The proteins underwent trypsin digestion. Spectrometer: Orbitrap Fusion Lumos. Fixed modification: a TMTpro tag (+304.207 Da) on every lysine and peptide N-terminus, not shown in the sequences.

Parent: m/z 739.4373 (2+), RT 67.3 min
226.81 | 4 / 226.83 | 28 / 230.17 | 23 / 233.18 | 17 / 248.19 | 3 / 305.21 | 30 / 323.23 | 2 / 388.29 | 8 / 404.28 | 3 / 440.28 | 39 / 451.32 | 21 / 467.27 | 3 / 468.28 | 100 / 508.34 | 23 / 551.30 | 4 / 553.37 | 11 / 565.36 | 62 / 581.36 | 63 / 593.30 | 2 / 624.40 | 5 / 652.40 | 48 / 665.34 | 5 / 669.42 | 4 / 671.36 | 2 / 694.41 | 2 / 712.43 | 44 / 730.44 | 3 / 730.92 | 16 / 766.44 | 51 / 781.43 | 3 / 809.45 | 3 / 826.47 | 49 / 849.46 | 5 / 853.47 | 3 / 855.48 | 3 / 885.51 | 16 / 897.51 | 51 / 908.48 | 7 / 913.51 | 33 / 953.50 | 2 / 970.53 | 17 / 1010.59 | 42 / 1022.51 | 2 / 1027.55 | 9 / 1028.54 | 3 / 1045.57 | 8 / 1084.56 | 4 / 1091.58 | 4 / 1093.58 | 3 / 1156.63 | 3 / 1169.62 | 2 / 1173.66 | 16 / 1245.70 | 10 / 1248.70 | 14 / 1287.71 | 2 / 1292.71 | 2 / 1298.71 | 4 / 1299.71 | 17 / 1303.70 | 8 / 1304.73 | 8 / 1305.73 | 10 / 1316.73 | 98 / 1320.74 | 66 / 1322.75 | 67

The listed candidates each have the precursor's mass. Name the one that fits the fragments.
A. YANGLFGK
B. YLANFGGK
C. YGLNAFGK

The answer is B. Matched b and y ions by option: 6 for A, 14 for B and 6 for C.

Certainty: very high
Explained peaks:
* 305.21 = intact tag
* 440.28 = a1
* 451.32 = y1
* 468.28 = b1
* 508.34 = y2
* 553.37 = a2
* 565.36 = y3
* 581.36 = b2
* 624.40 = a3
* 652.40 = b3
* 712.43 = y4
* 730.44 = prec-18^2
* 730.92 = prec-17^2
* 766.44 = b4
* 809.45 = y5-17
* 826.47 = y5
* 885.51 = a5
* 897.51 = y6
* 913.51 = b5
* 953.50 = b6-17
* 970.53 = b6
* 1010.59 = y7
* 1027.55 = b7